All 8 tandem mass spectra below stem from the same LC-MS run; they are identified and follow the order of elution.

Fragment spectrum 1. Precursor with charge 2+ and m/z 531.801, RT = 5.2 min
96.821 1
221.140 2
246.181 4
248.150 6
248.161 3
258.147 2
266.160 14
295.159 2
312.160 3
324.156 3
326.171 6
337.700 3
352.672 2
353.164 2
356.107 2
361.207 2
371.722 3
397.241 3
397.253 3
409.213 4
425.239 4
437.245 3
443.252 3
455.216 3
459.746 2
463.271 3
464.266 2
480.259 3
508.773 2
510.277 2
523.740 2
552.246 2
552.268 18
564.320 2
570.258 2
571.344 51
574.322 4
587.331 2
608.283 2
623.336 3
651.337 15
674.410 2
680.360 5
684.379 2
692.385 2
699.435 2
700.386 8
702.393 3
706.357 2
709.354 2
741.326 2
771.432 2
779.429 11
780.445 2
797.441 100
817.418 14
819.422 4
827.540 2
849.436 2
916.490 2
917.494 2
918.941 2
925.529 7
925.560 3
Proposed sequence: HKPEPIDVK, very high
Chemical formula: C48H79N13O14
Share of listed intensity explained: 75%
Cleavages seen: 8 of 8
Marked peaks: 246.181 [y2] | 361.207 [y3] | 571.344 [y5] | 700.386 [y6] | 797.441 [y7] | 925.529 [y8] | 463.271 [y8 2+] | 266.160 [b2] | 295.159 [b5 2+] | 702.393 [b6] | 817.418 [b7] | 409.213 [b7 2+] | 916.490 [b8] | 779.429 [y7-H2O] | 248.150 [b2-H2O] | 684.379 [b6-H2O] | 324.156 [PEP internal] | 326.171 [PID internal] | 425.239 [PIDV internal] | 455.216 [EPID internal] | 552.268 [PEPID internal] | 651.337 [PEPIDV internal]

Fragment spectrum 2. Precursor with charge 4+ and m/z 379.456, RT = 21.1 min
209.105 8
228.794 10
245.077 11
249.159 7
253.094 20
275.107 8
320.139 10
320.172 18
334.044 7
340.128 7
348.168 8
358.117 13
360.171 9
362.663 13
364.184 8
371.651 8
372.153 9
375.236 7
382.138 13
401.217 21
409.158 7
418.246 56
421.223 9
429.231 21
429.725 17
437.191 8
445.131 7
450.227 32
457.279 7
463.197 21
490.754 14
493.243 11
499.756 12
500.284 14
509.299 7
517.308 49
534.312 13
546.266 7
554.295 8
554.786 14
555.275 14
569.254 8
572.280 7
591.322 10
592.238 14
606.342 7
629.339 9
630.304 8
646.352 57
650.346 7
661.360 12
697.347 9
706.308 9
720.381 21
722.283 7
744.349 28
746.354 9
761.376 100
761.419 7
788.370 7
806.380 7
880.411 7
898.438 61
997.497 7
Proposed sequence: IIYQVHDEVKDR, very high
Chemical formula: C67H107N19O21
Share of listed intensity explained: 48%
Cleavages seen: 6 of 11
Marked peaks: 418.246 [y3] | 517.308 [y4] | 646.352 [y5] | 761.376 [y6] | 898.438 [y7] | 997.497 [y8] | 499.756 [b8 2+] | 401.217 [y3-NH3] | 744.349 [y6-NH3] | 880.411 [y7-H2O] | 500.284 [b4-H2O] | 490.754 [b8-H2O 2+] | 245.077 [DE internal] | 253.094 [HD internal] | 382.138 [HDE internal]

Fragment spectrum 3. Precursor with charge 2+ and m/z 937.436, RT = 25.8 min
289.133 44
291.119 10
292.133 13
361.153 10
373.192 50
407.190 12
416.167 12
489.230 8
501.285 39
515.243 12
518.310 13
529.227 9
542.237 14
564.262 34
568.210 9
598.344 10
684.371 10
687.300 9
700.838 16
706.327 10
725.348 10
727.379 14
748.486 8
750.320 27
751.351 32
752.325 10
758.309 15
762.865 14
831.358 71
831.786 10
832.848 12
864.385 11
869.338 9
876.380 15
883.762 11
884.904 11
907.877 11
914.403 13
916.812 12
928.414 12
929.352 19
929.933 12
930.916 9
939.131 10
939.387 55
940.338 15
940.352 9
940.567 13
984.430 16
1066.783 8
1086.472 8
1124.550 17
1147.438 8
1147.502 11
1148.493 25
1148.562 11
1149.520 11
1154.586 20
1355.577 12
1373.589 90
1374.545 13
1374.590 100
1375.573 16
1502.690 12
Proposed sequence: LVC[+57.0215]KPEYAYGETGSGDK, very high
Chemical formula: C81H124N20O29S
Share of listed intensity explained: 49%
Cleavages seen: 10 of 16
Marked peaks: 564.262 [y6] | 750.320 [y8] | 984.430 [y10] | 1147.502 [y11] | 1373.589 [y13] | 687.300 [y13 2+] | 751.351 [y14 2+] | 831.358 [y15 2+] | 373.192 [b3] | 501.285 [b4] | 598.344 [b5] | 727.379 [b6] | 1124.550 [b9] | 706.327 [b12 2+] | 864.385 [b16 2+] | 1355.577 [y13-H2O] | 928.414 [parent-H2O 2+] | 292.133 [AYG internal] | 1374.590 [y13 iso1]

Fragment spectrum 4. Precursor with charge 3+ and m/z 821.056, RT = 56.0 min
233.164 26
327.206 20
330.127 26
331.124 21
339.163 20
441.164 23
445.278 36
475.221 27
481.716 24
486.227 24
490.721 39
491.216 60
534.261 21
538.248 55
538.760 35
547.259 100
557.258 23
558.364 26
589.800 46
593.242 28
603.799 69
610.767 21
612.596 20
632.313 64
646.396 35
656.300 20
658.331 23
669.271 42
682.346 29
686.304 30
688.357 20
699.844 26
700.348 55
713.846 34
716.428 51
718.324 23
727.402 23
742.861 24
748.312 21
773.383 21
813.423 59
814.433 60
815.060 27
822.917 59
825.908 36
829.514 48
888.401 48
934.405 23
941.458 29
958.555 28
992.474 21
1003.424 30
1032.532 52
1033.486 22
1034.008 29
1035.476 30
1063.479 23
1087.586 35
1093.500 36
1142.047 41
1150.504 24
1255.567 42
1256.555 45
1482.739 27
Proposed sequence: FLEHNDHSIIGYFDSDSHSLK, high
Chemical formula: C110H157N29O36
Share of listed intensity explained: 28%
Cleavages seen: 7 of 20
Marked peaks: 773.383 [y7] | 888.401 [y8] | 1035.476 [y9] | 1255.567 [y11] | 490.721 [b8 2+] | 1093.500 [b9] | 547.259 [b9 2+] | 603.799 [b10 2+] | 632.313 [b11 2+] | 713.846 [b12 2+] | 481.716 [b8-H2O 2+] | 538.248 [b9-H2O 2+] | 233.164 [a2] | 815.060 [parent-H2O 3+]

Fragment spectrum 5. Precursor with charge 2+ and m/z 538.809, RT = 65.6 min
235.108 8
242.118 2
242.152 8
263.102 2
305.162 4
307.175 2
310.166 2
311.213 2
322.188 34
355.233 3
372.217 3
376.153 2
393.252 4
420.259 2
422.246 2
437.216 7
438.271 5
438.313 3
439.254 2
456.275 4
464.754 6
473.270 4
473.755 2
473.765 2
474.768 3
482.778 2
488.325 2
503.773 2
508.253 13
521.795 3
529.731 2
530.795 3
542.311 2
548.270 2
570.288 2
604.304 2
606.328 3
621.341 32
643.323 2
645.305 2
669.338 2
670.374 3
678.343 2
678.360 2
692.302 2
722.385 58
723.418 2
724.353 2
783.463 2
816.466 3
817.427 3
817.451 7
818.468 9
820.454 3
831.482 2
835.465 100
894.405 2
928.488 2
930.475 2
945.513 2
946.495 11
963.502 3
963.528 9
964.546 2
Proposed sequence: LQLTLADFR, very high
Chemical formula: C49H81N13O14
Share of listed intensity explained: 74%
Cleavages seen: 7 of 8
Marked peaks: 322.188 [y2] | 437.216 [y3] | 508.253 [y4] | 621.341 [y5] | 722.385 [y6] | 835.465 [y7] | 963.528 [y8] | 242.152 [b2] | 355.233 [b3] | 456.275 [b4] | 305.162 [y2-NH3] | 604.304 [y5-NH3] | 817.451 [y7-H2O] | 945.513 [y8-H2O] | 946.495 [y8-NH3] | 473.270 [y8-H2O 2+] | 473.755 [y8-NH3 2+] | 438.271 [b4-H2O] | 439.254 [b4-NH3] | 235.108 [DF-CO internal] | 263.102 [DF internal]

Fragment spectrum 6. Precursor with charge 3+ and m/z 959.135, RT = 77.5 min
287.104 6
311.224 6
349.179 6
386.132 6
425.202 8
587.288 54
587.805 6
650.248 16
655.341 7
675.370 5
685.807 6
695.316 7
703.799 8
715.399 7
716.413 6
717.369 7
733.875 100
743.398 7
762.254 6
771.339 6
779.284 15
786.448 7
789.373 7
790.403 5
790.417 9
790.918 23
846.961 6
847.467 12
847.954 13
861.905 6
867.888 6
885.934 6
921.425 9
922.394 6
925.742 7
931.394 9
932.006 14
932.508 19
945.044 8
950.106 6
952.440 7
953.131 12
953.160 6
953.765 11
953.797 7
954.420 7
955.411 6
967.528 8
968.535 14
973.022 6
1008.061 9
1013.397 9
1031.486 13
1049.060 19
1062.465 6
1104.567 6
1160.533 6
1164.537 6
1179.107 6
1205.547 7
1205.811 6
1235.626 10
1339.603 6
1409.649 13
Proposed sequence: YNENEEYAGLIIPPVPPRPDFDSSR, high
Chemical formula: C129H191N33O42
Share of listed intensity explained: 48%
Cleavages seen: 9 of 24
Marked peaks: 349.179 [y3] | 587.288 [y10 2+] | 733.875 [y13 2+] | 790.417 [y14 2+] | 846.961 [y15 2+] | 932.006 [y17 2+] | 967.528 [y18 2+] | 1049.060 [y19 2+] | 650.248 [b5] | 779.284 [b6] | 1013.397 [b8] | 1409.649 [b12] | 1104.567 [y20-H2O 2+] | 762.254 [b6-NH3] | 953.131 [parent-H2O 3+] | 847.467 [y15 2+ iso1] | 932.508 [y17 2+ iso1]

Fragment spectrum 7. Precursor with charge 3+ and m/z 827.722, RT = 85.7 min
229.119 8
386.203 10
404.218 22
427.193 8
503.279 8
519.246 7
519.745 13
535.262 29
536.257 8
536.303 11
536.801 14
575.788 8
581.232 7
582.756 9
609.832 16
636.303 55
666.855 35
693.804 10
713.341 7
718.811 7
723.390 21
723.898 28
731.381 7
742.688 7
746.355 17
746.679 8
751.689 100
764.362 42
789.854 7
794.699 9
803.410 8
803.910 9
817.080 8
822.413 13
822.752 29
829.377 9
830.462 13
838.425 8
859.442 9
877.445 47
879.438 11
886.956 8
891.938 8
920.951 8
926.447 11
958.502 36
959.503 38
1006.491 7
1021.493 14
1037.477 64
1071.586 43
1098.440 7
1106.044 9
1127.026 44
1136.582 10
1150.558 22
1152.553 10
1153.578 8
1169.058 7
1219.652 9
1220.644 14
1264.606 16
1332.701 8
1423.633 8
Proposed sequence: VEPDSNGPLFC[+57.0215]EMHFYLQLGK, high
Chemical formula: C112H165N27O33S2
Share of listed intensity explained: 18%
Cleavages seen: 6 of 20
Marked peaks: 503.279 [y8 2+] | 1136.582 [y9] | 713.341 [y11 2+] | 891.938 [y14 2+] | 1127.026 [y19 2+] | 751.689 [y19 3+] | 794.699 [y20 3+] | 229.119 [b2]

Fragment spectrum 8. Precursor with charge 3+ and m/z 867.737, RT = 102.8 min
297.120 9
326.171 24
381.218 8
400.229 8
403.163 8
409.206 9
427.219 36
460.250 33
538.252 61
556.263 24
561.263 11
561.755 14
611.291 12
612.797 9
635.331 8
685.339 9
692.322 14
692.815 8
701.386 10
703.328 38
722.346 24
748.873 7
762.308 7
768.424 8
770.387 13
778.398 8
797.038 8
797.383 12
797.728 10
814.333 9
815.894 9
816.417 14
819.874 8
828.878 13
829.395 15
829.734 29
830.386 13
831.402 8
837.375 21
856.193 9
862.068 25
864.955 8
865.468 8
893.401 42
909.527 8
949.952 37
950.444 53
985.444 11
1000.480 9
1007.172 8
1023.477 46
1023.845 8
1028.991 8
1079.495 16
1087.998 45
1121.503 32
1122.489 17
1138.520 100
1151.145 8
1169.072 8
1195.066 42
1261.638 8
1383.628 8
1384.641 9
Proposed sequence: DPITEFLEC[+57.0215]LYVHFDFDNAQK, very high
Chemical formula: C119H169N27O37S
Share of listed intensity explained: 68%
Cleavages seen: 14 of 20
Marked peaks: 460.250 [y4] | 722.346 [y6] | 837.375 [y7] | 1121.503 [y9] | 1383.628 [y11] | 692.322 [y11 2+] | 748.873 [y12 2+] | 828.878 [y13 2+] | 893.401 [y14 2+] | 949.952 [y15 2+] | 1023.477 [y16 2+] | 1087.998 [y17 2+] | 1138.520 [y18 2+] | 1195.066 [y19 2+] | 829.395 [y20 3+] | 326.171 [b3] | 427.219 [b4] | 556.263 [b5] | 703.328 [b6] | 816.417 [b7] | 819.874 [y13-H2O 2+] | 1079.495 [y17-NH3 2+] | 409.206 [b4-H2O] | 538.252 [b5-H2O] | 862.068 [parent-NH3 3+] | 403.163 [LEC[+57.0215] internal] | 701.386 [PITEFL internal] | 829.734 [y20 3+ iso1] | 1384.641 [y11 iso1]

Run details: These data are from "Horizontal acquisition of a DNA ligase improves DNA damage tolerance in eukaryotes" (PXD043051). Source species: Adineta vaga. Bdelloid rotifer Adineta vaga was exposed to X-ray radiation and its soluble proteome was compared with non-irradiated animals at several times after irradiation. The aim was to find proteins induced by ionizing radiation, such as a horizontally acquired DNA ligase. Sample conditions: material: whole animal soluble protein extract. Digestion was done with trypsin. Data were collected on timsTOF Pro.